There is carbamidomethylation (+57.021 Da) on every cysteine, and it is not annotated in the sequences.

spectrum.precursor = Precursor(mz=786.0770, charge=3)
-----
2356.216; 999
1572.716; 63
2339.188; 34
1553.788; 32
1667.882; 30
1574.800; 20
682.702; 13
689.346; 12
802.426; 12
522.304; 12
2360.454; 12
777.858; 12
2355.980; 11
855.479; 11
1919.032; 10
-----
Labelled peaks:
522.304: y4
855.479: y7
1667.882: y14
682.702: y17^3+
689.346: b5
802.426: b6
2356.216: p
ID: YFQHLLGK(+86.04)QADNPHVALYR, probability 35%
Observed mass: 2355.209 Da

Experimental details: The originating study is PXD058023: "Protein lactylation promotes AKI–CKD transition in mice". Derived from Mus musculus. Enzymatic digestion was performed using trypsin. Data were collected on timsTOF Pro. Fragments with a clear isotope pattern were recalculated as singly charged ions.